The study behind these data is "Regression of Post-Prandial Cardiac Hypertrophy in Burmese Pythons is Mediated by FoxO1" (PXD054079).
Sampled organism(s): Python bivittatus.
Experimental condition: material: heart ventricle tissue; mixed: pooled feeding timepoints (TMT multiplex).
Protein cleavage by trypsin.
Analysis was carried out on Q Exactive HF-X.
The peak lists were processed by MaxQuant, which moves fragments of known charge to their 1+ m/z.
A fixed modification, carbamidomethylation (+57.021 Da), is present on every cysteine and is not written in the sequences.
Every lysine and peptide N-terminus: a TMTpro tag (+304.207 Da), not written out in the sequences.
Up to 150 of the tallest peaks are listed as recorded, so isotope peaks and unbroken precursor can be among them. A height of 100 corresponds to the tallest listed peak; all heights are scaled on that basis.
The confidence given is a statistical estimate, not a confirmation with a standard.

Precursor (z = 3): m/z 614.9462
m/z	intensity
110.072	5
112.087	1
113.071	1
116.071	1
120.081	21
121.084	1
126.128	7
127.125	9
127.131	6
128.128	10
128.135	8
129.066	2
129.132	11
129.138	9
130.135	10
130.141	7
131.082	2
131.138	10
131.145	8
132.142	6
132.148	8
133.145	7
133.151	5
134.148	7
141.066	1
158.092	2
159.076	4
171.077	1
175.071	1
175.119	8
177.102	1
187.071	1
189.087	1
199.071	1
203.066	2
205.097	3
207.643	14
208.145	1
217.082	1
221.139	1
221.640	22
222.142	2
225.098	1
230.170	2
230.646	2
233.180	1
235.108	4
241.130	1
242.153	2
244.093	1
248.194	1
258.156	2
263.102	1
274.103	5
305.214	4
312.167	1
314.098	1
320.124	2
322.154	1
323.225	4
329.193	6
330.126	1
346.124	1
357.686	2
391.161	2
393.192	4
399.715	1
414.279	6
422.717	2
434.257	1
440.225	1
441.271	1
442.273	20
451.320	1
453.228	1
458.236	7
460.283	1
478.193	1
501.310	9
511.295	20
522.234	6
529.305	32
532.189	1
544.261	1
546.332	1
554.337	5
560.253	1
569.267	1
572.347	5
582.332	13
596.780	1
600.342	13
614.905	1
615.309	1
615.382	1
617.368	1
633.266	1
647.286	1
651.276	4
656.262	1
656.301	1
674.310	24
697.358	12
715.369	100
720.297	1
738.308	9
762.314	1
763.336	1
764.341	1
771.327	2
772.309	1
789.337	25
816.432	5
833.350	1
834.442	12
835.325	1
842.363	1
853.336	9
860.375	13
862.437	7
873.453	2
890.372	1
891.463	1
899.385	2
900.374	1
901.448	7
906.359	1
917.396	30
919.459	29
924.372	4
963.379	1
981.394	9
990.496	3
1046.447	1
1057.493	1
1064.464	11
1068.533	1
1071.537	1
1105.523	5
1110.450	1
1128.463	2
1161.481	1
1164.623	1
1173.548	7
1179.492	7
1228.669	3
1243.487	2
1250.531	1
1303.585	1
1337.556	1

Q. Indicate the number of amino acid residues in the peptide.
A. Residues: 14.

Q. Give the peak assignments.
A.
175.12 y(1) +R
322.15 y(2) +M[Oxidation]
393.19 y(3) +A
522.23 y(4) +E
651.28 y(5) +Q[Deamidated]
738.31 y(6) +S
853.34 y(7) +D
924.37 y(8) +A
981.39 y(9) +G
1128.46 y(10) +F
1243.49 y(11) +D
442.27 b(1) +H
221.64 b(1)++
529.31 b(2) +S
600.34 b(3) +A
715.37 b(4) +D
862.44 b(5) +F
919.46 b(6) +G
990.50 b(7) +A
1105.52 b(8) +D
596.78 b(9)++ +S
158.09 y(1)-NH3
258.16 y(2)-CH4SO
329.19 y(3)-CH4SO
458.24 y(4)-CH4SO
633.27 y(5)-H2O
674.31 y(6)-CH4SO
720.30 y(6)-H2O
789.34 y(7)-CH4SO
835.33 y(7)-H2O
860.38 y(8)-CH4SO
906.36 y(8)-H2O
917.40 y(9)-CH4SO
963.38 y(9)-H2O
1064.46 y(10)-CH4SO
1110.45 y(10)-H2O
1179.49 y(11)-CH4SO
1250.53 y(12)-CH4SO
1337.56 y(13)-CH4SO
511.30 b(2)-H2O
582.33 b(3)-H2O
697.36 b(4)-H2O
422.72 b(5)-H2O++
901.45 b(6)-H2O
544.26 b(8)-H2O++
1303.59 b(10)-H2O
414.28 a(1)
501.31 a(2)
572.35 a(3)
834.44 a(5)
891.46 a(6)
129.07 internal GA
131.08 internal SA-CO
141.07 internal SA-H2O
159.08 internal SA
175.07 internal DS-CO
177.10 internal FG-CO
187.07 internal AD
189.09 internal SQ[Deamidated]-CO
199.07 internal SQ[Deamidated]-H2O
203.07 internal DS
205.10 internal FG
217.08 internal SQ[Deamidated]
235.11 internal DF-CO
244.09 internal GAD
263.10 internal DF
274.10 internal SAD
320.12 internal DFG
346.12 internal SQ[Deamidated]E
391.16 internal ADFG
110.07 Imm-H
112.09 Imm-R-NH3
120.08 Imm-F
305.21 tag ion
126.13 tag reporter
127.13 tag reporter
127.13 tag reporter
128.13 tag reporter
128.14 tag reporter
129.13 tag reporter
129.14 tag reporter
130.14 tag reporter
130.14 tag reporter
131.14 tag reporter
131.15 tag reporter
132.14 tag reporter
132.15 tag reporter
133.15 tag reporter
133.15 tag reporter
134.15 tag reporter
121.08 Imm-F isotope
222.14 b(1)++ isotope

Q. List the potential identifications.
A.
* HSADFGADSQ[Deamidated]EAM[Oxidation]R 99%

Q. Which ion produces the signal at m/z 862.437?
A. The signal at m/z 862.437 is annotated b(5): the first 5 residues (HSADF), charge 1+.

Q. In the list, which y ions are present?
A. y1, y2, y3, y4, y5, y6, y7, y8, y9, y10 and y11.

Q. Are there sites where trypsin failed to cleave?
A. None.